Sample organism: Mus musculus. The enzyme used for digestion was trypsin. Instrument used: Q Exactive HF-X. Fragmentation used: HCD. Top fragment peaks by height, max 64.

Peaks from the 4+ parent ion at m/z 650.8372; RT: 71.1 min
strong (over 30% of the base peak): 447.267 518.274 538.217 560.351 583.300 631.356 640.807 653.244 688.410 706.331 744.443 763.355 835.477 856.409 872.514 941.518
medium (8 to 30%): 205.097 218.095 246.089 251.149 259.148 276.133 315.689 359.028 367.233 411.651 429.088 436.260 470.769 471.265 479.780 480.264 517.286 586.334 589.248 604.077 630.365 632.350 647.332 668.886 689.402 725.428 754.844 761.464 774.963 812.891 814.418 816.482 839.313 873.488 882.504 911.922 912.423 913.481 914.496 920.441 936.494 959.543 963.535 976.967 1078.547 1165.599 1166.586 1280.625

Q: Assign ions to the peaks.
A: {"218.095": "int. NM-CO", "246.089": "int. NM", "251.149": "int. LH", "259.148": "b5-H2O++", "276.133": "int. QF", "315.689": "b6-H2O++", "436.260": "b8-H2O++", "447.267": "y4", "479.780": "b9-H2O++", "480.264": "b9-NH3++", "517.286": "b5-H2O", "518.274": "b5-NH3", "560.351": "y5", "583.300": "y10++", "586.334": "b11-H2O++", "630.365": "b6-H2O", "631.356": "b6-NH3", "640.807": "y11++", "688.410": "y6", "706.331": "y12++", "744.443": "b7-NH3", "754.844": "y13-NH3++", "761.464": "b7", "763.355": "y13++", "812.891": "y14++", "835.477": "y7", "856.409": "y15++", "911.922": "y16-NH3++", "912.423": "y16-NH3++ isotope", "920.441": "y16++", "963.535": "y8", "976.967": "y17++", "1165.599": "y10", "1280.625": "y11"}

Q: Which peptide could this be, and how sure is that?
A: QGVLHLLQSVNMDSDQFQLGRSK [99%]